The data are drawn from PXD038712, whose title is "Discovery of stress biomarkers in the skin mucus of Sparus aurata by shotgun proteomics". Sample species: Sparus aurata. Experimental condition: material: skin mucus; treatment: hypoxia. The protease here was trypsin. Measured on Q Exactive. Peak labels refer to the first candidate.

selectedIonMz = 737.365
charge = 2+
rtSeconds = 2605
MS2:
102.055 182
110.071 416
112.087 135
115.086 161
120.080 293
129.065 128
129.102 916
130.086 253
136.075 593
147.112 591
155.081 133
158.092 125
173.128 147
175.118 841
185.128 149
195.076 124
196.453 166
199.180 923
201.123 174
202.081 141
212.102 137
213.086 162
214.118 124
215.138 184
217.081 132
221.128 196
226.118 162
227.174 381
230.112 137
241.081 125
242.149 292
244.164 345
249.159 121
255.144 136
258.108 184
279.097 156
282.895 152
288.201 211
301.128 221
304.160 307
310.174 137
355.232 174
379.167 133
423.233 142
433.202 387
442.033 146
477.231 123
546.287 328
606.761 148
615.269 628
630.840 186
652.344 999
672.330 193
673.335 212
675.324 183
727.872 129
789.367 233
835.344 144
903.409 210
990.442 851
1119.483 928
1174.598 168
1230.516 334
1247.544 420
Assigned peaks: y1+ +R (175.118) | y2+ +E (304.160) | y3+ +E (433.202) | y4+ +L (546.287) | y5+ +E (675.324) | y6+ +N (789.367) | y7+ +N (903.409) | y8+ +S (990.442) | y9+ +E (1119.483) | y10+ +Q (1247.544) | b2+ +LL (227.174) | b3+ +Q (355.232) | y1-NH3+ (158.092) | y10-NH3+ (1230.516) | y10-H2O++ (615.269) | a2+ (199.180) | int(SN) (202.081) | int(ES) (217.081) | int(QE-CO) (230.112) | int(LQ) (242.149) | int(QE) (258.108) | imm. E (102.055) | imm. R-NH3 (112.087)
Candidate: LLQESNNELEER [0.99]
Modified residues: none
Explained intensity: 47%
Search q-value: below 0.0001
Source protein: Kinesin-like protein (KIF3A, A0A671X2K2)
Residues: 524-535
Species: Sparus aurata
Stretches of unproven order: none